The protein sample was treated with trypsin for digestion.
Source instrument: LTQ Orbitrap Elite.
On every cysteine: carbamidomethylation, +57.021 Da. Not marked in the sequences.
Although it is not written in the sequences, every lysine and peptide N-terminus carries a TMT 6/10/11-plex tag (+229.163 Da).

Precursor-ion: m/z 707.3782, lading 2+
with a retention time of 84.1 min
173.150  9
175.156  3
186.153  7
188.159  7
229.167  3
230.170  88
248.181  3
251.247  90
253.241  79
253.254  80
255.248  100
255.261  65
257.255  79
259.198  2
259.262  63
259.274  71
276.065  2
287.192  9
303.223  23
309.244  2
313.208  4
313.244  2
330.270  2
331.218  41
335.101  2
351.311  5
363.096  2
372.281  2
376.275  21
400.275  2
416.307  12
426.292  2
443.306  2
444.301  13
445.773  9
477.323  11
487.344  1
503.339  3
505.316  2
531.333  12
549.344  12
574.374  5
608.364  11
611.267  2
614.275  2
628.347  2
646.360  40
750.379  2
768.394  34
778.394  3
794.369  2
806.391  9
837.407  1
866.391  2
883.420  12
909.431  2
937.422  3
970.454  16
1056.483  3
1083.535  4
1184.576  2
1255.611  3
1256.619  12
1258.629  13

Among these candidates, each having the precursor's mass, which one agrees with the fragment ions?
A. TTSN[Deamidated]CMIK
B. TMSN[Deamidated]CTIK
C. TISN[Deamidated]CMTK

Option: C; peptide: TISN[Deamidated]CMTK. The b and y ion matches total 4 for A, 3 for B and 12 for C.

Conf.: confident, 99%
Fragment ions: cleaved tag (230.170); a1 (303.223); b1 (331.218); int SN[Deamidated]C (363.096); y1 (376.275); a2 (416.307); b2-18 (426.292); b2 (444.301); y2 (477.323); a3 (503.339); b3 (531.333); y3 (608.364); b4-18 (628.347); b4 (646.360); y4-18 (750.379); y4 (768.394); a5 (778.394); b5 (806.391); y5-17 (866.391); y5 (883.420); y6 (970.454); y7 (1083.535)